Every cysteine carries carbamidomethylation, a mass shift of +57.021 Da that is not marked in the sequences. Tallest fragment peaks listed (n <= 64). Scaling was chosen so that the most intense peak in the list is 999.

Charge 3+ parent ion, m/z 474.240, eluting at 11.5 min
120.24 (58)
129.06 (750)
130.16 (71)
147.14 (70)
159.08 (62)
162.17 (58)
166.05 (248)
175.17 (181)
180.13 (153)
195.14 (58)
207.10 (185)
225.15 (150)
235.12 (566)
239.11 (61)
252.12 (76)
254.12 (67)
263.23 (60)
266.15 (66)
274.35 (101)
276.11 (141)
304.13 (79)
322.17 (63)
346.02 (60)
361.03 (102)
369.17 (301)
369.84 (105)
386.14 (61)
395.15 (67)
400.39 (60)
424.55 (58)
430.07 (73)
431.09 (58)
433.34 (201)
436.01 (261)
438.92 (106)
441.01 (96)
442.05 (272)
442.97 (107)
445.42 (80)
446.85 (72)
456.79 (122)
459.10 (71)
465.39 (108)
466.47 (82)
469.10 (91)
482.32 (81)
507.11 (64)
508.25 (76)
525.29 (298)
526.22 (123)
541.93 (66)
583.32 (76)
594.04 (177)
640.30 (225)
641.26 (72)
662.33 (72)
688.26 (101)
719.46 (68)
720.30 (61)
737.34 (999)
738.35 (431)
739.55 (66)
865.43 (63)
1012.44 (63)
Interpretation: PHSSFKPDNHVR - 99%
Molecular formula: C62H93N21O18 | Monoisotopic mass: 1419.7007 Da | Backbone bonds with an ion: 9 of 11 | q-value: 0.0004 | Neutral mass: 1419.698 Da | Order not shown by the fragments: N9-V11
Assigned peaks:
120.24 (58) ?
129.06 (750) ?
130.16 (71) ?
147.14 (70) ?
159.08 (62) ?
162.17 (58) ?
166.05 (248) ?
175.17 (181) y1
180.13 (153) ?
195.14 (58) ?
207.10 (185) a2
225.15 (150) ?
235.12 (566) b2
239.11 (61) ?
252.12 (76) ?
254.12 (67) ?
263.23 (60) y4(2+)
266.15 (66) ?
274.35 (101) ?
276.11 (141) ?
304.13 (79) b3-H2O
322.17 (63) b3
346.02 (60) ?
361.03 (102) ?
369.17 (301) y6(2+)
369.84 (105) ?
386.14 (61) ?
395.15 (67) ?
400.39 (60) ?
424.55 (58) ?
430.07 (73) ?
431.09 (58) ?
433.34 (201) y7(2+)
436.01 (261) ?
438.92 (106) ?
441.01 (96) ?
442.05 (272) y11(3+)
442.97 (107) ?
445.42 (80) ?
446.85 (72) ?
456.79 (122) ?
459.10 (71) ?
465.39 (108) ?
466.47 (82) ?
469.10 (91) ?
482.32 (81) ?
507.11 (64) ?
508.25 (76) y4-NH3
525.29 (298) y4
526.22 (123) y4 13C
541.93 (66) ?
583.32 (76) ?
594.04 (177) y10(2+)
640.30 (225) y5
641.26 (72) y5 13C
662.33 (72) y11(2+)
688.26 (101) ?
719.46 (68) ?
720.30 (61) ?
737.34 (999) y6
738.35 (431) y6 13C
739.55 (66) ?
865.43 (63) y7
1012.44 (63) y8

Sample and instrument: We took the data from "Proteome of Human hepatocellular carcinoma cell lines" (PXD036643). The material is from Homo sapiens. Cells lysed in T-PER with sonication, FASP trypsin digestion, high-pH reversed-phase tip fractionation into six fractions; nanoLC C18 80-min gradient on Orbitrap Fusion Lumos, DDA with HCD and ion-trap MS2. The sample: run type: fraction series; strain: HCCLM3; material: cultured cells; health: hepatocellular carcinoma; medium: DMEM with 10% fetal bovine serum; extract: whole-cell lysate tryptic peptides, high-pH reversed-phase fractionated; fraction: 4. Protein cleavage by trypsin. Fragmentation: HCD. Fragment masses are of low resolution, good to about 0.5 m/z.